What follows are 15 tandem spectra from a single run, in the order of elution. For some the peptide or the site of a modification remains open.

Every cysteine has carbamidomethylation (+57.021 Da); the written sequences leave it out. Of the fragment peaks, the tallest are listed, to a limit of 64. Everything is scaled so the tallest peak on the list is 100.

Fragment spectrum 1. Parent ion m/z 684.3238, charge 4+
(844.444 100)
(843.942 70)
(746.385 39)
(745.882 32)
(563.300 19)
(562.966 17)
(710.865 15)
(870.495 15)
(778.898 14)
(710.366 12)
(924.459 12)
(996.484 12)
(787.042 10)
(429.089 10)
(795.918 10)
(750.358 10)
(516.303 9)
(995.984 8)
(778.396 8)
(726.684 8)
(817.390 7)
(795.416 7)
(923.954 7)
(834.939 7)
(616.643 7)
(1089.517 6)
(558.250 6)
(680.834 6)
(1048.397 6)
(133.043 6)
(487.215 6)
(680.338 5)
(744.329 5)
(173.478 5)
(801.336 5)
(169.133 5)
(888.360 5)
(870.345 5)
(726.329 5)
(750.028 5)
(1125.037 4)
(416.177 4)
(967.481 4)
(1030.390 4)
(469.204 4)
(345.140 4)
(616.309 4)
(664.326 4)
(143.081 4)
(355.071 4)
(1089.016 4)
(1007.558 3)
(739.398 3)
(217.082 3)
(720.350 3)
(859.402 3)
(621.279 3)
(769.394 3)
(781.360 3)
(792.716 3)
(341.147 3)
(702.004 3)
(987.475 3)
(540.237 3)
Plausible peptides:
- AASEQAGEGSCPVATSSHHPEKPTSVL [high]
Cleavages seen: 14 of 26
Neutral mass: 2733.266 Da
Residues whose order the peaks leave open: S3-E4, G7-E8, T15-H18, P20-K22, P23-L27
Peak assignments: 516.303 -> y5 | 870.495 -> y8 | 1007.558 -> y9 | 710.366 -> y13(2+) | 745.882 -> y14(2+) | 795.416 -> y15(2+) | 843.942 -> y16(2+) | 562.966 -> y16(3+) | 923.954 -> y17(2+) | 616.309 -> y17(3+) | 967.481 -> y18(2+) | 995.984 -> y19(2+) | 664.326 -> y19(3+) | 1089.016 -> y21(2+) | 750.028 -> y22(3+) | 792.716 -> y23(3+) | 143.081 -> b2 | 487.215 -> b5 | 558.250 -> b6 | 801.336 -> b9 | 888.360 -> b10 | 1048.397 -> b11 | 834.939 -> y16-H2O(2+) | 987.475 -> y19-NH3(2+) | 341.147 -> b4-H2O | 469.204 -> b5-H2O | 540.237 -> b6-H2O | 1030.390 -> b11-H2O | 217.082 -> internal SE | 345.140 -> internal SEQ | 416.177 -> internal ASEQ | 133.043 -> Imm-C(cam) | 563.300 -> y16(3+) 13C | 616.643 -> y17(3+) 13C | 710.865 -> y13(2+) 13C | 746.385 -> y14(2+) 13C | 750.358 -> y22(3+) 13C | 795.918 -> y15(2+) 13C | 844.444 -> y16(2+) 13C | 924.459 -> y17(2+) 13C | 996.484 -> y19(2+) 13C | 1089.517 -> y21(2+) 13C

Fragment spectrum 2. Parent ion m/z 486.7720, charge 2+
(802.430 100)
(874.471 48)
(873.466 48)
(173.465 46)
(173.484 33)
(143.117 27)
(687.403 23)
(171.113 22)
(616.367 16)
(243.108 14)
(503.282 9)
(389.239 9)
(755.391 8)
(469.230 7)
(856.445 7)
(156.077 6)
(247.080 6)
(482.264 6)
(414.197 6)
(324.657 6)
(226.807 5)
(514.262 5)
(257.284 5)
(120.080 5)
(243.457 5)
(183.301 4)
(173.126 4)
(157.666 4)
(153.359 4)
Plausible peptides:
- VADALNLQ[+0.9840]K [medium]
- VADALN[+0.9840]LQK [very low]
Neutral mass: 971.529 Da
Peak assignments for the leading candidate: 389.239 -> y3 | 503.282 -> y4 | 616.367 -> y5 | 687.403 -> y6 | 802.430 -> y7 | 873.466 -> y8 | 171.113 -> b2 | 856.445 -> y8-NH3 | 143.117 -> a2 | 414.197 -> internal DALN | 874.471 -> y8 13C

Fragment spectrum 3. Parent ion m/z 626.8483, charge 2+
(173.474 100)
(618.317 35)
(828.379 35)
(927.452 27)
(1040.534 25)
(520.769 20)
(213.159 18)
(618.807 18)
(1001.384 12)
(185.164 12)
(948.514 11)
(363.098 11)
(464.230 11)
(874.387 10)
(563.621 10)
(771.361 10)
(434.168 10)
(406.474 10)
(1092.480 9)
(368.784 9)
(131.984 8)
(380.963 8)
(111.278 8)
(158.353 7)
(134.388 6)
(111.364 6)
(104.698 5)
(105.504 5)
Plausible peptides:
- VIIVGHDVDTGK [fairly high]
Cleavages seen: 5 of 11
Neutral mass: 1251.682 Da
Residues whose order the peaks leave open: V1-I2, H6-D9, T10-K12
Peak assignments: 771.361 -> y7 | 828.379 -> y8 | 927.452 -> y9 | 464.230 -> y9(2+) | 1040.534 -> y10 | 520.769 -> y10(2+) | 213.159 -> b2 | 948.514 -> b9 | 185.164 -> a2

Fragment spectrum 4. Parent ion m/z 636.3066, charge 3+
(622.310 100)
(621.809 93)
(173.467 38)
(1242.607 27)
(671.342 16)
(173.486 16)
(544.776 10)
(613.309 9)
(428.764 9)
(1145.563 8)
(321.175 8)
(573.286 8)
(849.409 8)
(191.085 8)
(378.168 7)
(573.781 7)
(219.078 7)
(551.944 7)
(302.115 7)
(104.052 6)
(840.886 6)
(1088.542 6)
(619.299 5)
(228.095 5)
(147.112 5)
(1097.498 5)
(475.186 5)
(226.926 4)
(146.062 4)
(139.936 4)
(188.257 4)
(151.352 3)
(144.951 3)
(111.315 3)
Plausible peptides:
- MSTSSAVPGPAAHESFTTK via the M+1 peak [fairly high]
Cleavages seen: 7 of 18
Neutral mass: 1905.898 Da (M+1 peak)
Residues whose order the peaks leave open: M1-S2, T3-A6, P10-A12, H13-T18
Peak assignments: 147.112 -> y1 | 849.409 -> y7 | 1088.542 -> y10 | 544.776 -> y10(2+) | 1145.563 -> y11 | 573.286 -> y11(2+) | 1242.607 -> y12 | 621.809 -> y12(2+) | 671.342 -> y13(2+) | 219.078 -> b2 | 302.115 -> b3-H2O | 191.085 -> a2 | 104.052 -> Imm-M | 622.310 -> y12(2+) 13C

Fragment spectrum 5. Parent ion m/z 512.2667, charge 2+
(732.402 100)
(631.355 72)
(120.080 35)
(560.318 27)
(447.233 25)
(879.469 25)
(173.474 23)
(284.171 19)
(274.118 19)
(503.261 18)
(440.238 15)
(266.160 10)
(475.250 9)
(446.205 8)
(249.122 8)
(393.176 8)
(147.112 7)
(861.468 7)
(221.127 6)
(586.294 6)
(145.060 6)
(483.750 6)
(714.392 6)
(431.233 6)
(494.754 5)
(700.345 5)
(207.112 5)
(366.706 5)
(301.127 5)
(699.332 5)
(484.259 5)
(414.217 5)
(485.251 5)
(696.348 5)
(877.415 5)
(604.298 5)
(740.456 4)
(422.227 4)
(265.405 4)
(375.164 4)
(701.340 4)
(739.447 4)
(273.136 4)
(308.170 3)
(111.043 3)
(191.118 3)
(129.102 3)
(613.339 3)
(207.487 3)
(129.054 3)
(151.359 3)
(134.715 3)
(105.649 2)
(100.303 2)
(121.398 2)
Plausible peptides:
- GSFTAIYHK [high]
Cleavages seen: 8 of 8
Neutral mass: 1022.519 Da
Residues whose order the peaks leave open: none
Peak assignments: 147.112 -> y1 | 284.171 -> y2 | 447.233 -> y3 | 560.318 -> y4 | 631.355 -> y5 | 732.402 -> y6 | 366.706 -> y6(2+) | 879.469 -> y7 | 440.238 -> y7(2+) | 483.750 -> y8(2+) | 145.060 -> b2 | 393.176 -> b4 | 877.415 -> b8 | 129.102 -> y1-H2O | 266.160 -> y2-H2O | 714.392 -> y6-H2O | 431.233 -> y7-H2O(2+) | 274.118 -> b3-H2O | 375.164 -> b4-H2O | 446.205 -> b5-H2O | 503.261 -> p-H2O(2+) | 221.127 -> internal FT-CO | 249.122 -> internal FT | 301.127 -> internal YH | 485.251 -> internal AIYH | 120.080 -> Imm-F

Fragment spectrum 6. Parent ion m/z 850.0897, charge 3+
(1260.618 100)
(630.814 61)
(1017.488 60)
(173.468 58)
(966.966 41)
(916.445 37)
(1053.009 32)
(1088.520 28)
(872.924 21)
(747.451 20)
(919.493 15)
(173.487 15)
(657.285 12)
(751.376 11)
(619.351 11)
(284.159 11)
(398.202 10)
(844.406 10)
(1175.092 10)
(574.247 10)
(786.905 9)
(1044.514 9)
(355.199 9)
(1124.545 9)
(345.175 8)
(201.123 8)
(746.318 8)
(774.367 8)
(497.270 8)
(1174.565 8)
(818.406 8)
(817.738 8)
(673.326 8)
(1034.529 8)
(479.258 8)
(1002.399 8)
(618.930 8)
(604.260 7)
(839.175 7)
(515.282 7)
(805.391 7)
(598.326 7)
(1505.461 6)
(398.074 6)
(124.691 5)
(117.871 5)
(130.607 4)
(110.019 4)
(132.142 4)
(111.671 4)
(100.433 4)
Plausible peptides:
- VTTAAATTSGDAAAVPEDGDKPFTVR [high]
Cleavages seen: 15 of 25
Neutral mass: 2547.247 Da
Residues whose order the peaks leave open: V1-T2, T3-A4, A13-V15, P16-E17, G19-D20, P22-R26
Peak assignments: 619.351 -> y5 | 747.451 -> y6 | 919.493 -> y8 | 1034.529 -> y9 | 1260.618 -> y11 | 630.814 -> y11(2+) | 751.376 -> y14(2+) | 786.905 -> y15(2+) | 844.406 -> y16(2+) | 872.924 -> y17(2+) | 916.445 -> y18(2+) | 966.966 -> y19(2+) | 1017.488 -> y20(2+) | 1053.009 -> y21(2+) | 1088.520 -> y22(2+) | 1174.565 -> y24(2+) | 201.123 -> b2 | 515.282 -> b6 | 1044.514 -> y21-NH3(2+) | 284.159 -> b3-H2O | 355.199 -> b4-H2O | 497.270 -> b6-H2O | 598.326 -> b7-H2O | 345.175 -> internal TTAA | 398.202 -> internal GDKP

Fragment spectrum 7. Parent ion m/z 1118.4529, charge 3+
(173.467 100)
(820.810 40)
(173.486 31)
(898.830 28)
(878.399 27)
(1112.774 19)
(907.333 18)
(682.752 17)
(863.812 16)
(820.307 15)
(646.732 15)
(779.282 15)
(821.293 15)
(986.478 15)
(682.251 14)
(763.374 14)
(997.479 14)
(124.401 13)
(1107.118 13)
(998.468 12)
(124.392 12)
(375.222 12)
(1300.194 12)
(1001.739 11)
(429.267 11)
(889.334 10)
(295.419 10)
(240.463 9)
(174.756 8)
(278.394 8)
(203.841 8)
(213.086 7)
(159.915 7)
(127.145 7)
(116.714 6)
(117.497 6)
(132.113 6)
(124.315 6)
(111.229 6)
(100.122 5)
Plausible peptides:
- HQCTHDCSEHAFESSPSDSLYN[+0.9840]CIDLDK [fairly high]
Cleavages seen: 9 of 27
Neutral mass: 3352.337 Da
Residues whose order the peaks leave open: H1-D6, C7-H10, F12-E13, P16-Y21, C23-D25, L26-K28
Peak assignments: 375.222 -> y3 | 763.374 -> y6 | 878.399 -> y7 | 779.282 -> b6 | 646.732 -> b10(2+) | 682.251 -> b11(2+) | 820.307 -> b13(2+) | 863.812 -> b14(2+) | 907.333 -> b15(2+) | 898.830 -> b15-NH3(2+) | 1112.774 -> p-NH3(3+) | 682.752 -> b11(2+) 13C

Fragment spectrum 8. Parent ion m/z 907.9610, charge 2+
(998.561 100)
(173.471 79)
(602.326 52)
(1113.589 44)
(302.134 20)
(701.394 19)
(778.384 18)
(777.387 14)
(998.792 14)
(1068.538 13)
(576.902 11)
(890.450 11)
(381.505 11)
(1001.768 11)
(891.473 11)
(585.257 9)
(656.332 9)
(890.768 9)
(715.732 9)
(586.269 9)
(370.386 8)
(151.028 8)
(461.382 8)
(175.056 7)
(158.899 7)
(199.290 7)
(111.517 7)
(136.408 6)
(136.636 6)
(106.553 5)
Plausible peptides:
- SVDVDSVDPSIVPATGTR [fairly high]
Cleavages seen: 5 of 17
Neutral mass: 1813.907 Da
Residues whose order the peaks leave open: S1-D3, V4-V7, P9-I11, P13-R18
Peak assignments: 602.326 -> y6 | 701.394 -> y7 | 998.561 -> y10 | 1113.589 -> y11 | 302.134 -> b3

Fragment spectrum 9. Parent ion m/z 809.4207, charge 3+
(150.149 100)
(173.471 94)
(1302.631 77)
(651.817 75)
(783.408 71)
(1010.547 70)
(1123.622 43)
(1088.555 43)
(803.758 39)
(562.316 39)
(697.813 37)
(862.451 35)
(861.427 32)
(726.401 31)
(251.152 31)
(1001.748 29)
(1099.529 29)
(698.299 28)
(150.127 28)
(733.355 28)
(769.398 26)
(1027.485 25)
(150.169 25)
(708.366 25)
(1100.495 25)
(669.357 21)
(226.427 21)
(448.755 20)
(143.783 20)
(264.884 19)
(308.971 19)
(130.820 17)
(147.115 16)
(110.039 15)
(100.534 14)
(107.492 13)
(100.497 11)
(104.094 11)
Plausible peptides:
- HLFSQLGINIPVSENEKNEEK via the M+1 peak [fairly high]
Cleavages seen: 7 of 20
Neutral mass: 2425.240 Da (M+1 peak)
Residues whose order the peaks leave open: H1-L2, F3-L6, P11-E20
Peak assignments: 147.115 -> y1 | 1302.631 -> y11 | 651.817 -> y11(2+) | 708.366 -> y12(2+) | 251.152 -> b2 | 726.401 -> b6 | 783.408 -> b7 | 448.755 -> b8(2+) | 1010.547 -> b9 | 1123.622 -> b10 | 562.316 -> b10(2+)

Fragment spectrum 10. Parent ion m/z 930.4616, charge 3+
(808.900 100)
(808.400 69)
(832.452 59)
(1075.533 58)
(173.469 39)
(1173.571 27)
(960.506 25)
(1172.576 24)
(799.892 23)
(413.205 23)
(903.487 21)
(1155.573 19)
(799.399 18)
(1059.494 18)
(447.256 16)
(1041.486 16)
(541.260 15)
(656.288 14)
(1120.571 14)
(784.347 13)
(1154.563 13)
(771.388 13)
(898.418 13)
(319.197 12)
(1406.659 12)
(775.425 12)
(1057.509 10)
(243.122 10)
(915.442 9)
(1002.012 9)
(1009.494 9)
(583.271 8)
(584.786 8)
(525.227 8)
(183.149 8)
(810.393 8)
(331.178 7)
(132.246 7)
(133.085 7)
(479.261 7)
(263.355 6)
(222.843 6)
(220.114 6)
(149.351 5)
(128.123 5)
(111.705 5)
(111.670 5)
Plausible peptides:
- VGDSIEGLGSSGLPLSDQN[+0.9840]GAGTNIQTAK via the M+2 peak [fairly high]
Cleavages seen: 11 of 28
Neutral mass: 2788.363 Da (M+2 peak)
Residues whose order the peaks leave open: V1-L8, G9-S10, S11-G12, P14-Q18, T23-I25, T27-K29
Peak assignments: 319.197 -> y3 | 447.256 -> y4 | 775.425 -> y7 | 832.452 -> y8 | 903.487 -> y9 | 960.506 -> y10 | 1075.533 -> y11 | 808.400 -> y16(2+) | 771.388 -> b8 | 915.442 -> b10 | 1059.494 -> b12 | 1172.576 -> b13 | 799.399 -> y16-H2O(2+) | 799.892 -> y16-NH3(2+) | 583.271 -> b6-H2O | 810.393 -> b9-H2O | 1041.486 -> b12-H2O | 1154.563 -> b13-H2O | 413.205 -> internal PLSD | 541.260 -> internal PLSDQ | 656.288 -> internal PLSDQN[+0.9840] | 808.900 -> y16(2+) 13C | 1155.573 -> b13-H2O 13C | 1173.571 -> b13 13C

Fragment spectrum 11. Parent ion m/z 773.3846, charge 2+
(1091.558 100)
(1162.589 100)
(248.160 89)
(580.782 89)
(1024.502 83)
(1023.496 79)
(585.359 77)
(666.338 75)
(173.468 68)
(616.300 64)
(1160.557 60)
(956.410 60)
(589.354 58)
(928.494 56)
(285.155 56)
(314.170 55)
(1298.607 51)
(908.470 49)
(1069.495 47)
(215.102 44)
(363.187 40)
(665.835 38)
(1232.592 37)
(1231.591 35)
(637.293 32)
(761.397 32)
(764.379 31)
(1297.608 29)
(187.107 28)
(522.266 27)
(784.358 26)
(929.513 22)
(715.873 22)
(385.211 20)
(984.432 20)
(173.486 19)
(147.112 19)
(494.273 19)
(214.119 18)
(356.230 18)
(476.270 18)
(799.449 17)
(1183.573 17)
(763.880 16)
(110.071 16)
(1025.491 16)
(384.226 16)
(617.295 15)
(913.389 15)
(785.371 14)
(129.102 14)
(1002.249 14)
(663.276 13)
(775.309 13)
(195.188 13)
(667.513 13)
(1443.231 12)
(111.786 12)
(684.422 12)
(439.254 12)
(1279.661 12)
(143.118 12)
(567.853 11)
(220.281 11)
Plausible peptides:
- DVVAHDFGDLLDTK via the M+1 peak [high]
Cleavages seen: 11 of 13
Neutral mass: 1544.755 Da (M+1 peak)
Residues whose order the peaks leave open: D1-V2, G8-D9
Peak assignments: 147.112 -> y1 | 248.160 -> y2 | 363.187 -> y3 | 476.270 -> y4 | 589.354 -> y5 | 761.397 -> y7 | 908.470 -> y8 | 1023.496 -> y9 | 1160.557 -> y10 | 580.782 -> y10(2+) | 1231.591 -> y11 | 616.300 -> y11(2+) | 665.835 -> y12(2+) | 215.102 -> b2 | 314.170 -> b3 | 385.211 -> b4 | 522.266 -> b5 | 637.293 -> b6 | 784.358 -> b7 | 956.410 -> b9 | 1069.495 -> b10 | 1297.608 -> b12 | 129.102 -> y1-H2O | 187.107 -> a2 | 494.273 -> a5 | 763.880 -> p-H2O(2+) | 110.071 -> Imm-H | 666.338 -> y12(2+) 13C | 764.379 -> p-H2O(2+) 13C | 1024.502 -> y9 13C | 1232.592 -> y11 13C | 1298.607 -> b12 13C

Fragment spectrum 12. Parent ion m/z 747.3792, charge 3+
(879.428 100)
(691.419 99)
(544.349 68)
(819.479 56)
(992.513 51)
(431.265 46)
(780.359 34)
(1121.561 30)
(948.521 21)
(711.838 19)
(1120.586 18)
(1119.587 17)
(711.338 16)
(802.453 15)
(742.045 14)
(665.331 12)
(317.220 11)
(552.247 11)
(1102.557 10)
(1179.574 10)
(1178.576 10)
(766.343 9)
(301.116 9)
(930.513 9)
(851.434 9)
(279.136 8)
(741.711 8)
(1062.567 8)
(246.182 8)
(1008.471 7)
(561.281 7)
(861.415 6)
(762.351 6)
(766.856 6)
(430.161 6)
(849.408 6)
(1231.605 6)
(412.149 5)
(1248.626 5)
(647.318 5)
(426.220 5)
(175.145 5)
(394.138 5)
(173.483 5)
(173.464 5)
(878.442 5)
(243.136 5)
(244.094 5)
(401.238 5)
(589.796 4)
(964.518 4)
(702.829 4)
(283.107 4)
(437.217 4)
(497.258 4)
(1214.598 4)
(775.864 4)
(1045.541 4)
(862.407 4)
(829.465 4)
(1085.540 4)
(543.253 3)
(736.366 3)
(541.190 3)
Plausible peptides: unassigned
Neutral mass: 2239.116 Da

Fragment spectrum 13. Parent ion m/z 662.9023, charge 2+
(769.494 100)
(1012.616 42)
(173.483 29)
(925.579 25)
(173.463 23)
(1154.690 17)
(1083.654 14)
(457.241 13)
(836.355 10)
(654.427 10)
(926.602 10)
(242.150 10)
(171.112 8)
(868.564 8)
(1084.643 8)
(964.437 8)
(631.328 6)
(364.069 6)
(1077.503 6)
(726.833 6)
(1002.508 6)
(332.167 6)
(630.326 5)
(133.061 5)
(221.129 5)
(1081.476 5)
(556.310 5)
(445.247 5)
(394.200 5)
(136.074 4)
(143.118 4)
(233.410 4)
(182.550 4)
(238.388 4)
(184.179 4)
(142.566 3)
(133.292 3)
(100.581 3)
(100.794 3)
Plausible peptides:
- AVAASGVPSLLLAR [fairly high]
Cleavages seen: 6 of 13
Neutral mass: 1323.790 Da
Residues whose order the peaks leave open: A1-V2, P8-R14
Peak assignments: 769.494 -> y7 | 868.564 -> y8 | 925.579 -> y9 | 1012.616 -> y10 | 1083.654 -> y11 | 1154.690 -> y12 | 171.112 -> b2 | 242.150 -> b3 | 457.241 -> b6 | 556.310 -> b7 | 654.427 -> y6-H2O | 143.118 -> a2

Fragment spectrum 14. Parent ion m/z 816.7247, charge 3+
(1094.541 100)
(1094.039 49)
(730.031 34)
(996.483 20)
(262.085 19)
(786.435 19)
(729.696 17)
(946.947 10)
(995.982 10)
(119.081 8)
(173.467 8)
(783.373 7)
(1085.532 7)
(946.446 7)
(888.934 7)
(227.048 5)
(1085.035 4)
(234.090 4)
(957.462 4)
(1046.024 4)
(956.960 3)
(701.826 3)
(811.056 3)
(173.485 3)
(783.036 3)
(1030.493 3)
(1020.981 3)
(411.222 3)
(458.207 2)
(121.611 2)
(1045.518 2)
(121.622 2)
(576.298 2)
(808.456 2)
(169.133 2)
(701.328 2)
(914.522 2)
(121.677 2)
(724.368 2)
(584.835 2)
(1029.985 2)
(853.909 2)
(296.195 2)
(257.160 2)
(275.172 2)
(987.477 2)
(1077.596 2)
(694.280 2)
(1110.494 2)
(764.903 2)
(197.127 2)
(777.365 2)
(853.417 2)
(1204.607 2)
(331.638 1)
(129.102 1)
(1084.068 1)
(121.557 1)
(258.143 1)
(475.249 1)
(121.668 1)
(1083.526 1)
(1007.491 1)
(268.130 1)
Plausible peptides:
- TCPVVDAGCLFEYKPLTAEQK with a sodium ion in place of a proton (+21.982 Da) (unlocalised) [fairly high]
Neutral mass: 2447.152 Da
Peak assignments: 275.172 -> y2 | 475.249 -> y4 | 576.298 -> y5 | 786.435 -> y7 | 914.522 -> y8 | 1077.596 -> y9 | 853.417 -> y14(2+) | 888.934 -> y15(2+) | 946.446 -> y16(2+) | 995.982 -> y17(2+) | 1045.518 -> y18(2+) | 1094.039 -> y19(2+) | 729.696 -> y19(3+) | 783.036 -> y20(3+) | 262.085 -> b2 | 458.207 -> b4 | 129.102 -> y1-H2O | 257.160 -> y2-H2O | 258.143 -> y2-NH3 | 1085.035 -> y19-H2O(2+) | 1085.532 -> y19-NH3(2+) | 234.090 -> a2 | 811.056 -> p-NH3(3+) | 296.195 -> internal PVV | 411.222 -> internal PVVD | 730.031 -> y19(3+) 13C | 783.373 -> y20(3+) 13C | 946.947 -> y16(2+) 13C | 996.483 -> y17(2+) 13C | 1046.024 -> y18(2+) 13C | 1094.541 -> y19(2+) 13C

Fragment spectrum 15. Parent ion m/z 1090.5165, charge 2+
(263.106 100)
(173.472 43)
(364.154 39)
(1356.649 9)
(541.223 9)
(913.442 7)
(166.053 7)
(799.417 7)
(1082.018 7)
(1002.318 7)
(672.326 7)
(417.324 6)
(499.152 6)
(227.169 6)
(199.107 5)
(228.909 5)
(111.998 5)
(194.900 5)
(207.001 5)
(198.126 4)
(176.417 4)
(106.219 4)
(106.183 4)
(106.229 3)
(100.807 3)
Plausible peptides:
- EETQALIDATHFPTYVTPM[+15.9949] [medium]
Neutral mass: 2179.018 Da
Peak assignments: 166.053 -> y1 | 263.106 -> y2 | 364.154 -> y3 | 672.326 -> b6 | 1356.649 -> b12 | 199.107 -> y2-CH4SO | 541.223 -> b5-H2O

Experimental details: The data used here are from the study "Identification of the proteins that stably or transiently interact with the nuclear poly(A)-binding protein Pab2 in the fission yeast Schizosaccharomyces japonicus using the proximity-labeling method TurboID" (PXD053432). Biological source: Schizosaccharomyces japonicus. The study asks which proteins stably or transiently associate with the nuclear poly(A)-binding protein Pab2 in fission yeast Schizosaccharomyces japonicus, as part of work on Pab2's role in centromeric heterochromatin. Biotinylated proteins from a strain expressing Pab2-TurboID were compared with those from the untagged parental strain. Sample conditions: material: vegetative cells; genotype: Pab2-TurboID fusion; treatment: bait: Pab2-TurboID proximity labeling; extract: streptavidin enrichment of biotinylated proteins. The peptides come from proteins digested with trypsin. Spectra were recorded on Orbitrap Fusion using HCD fragmentation.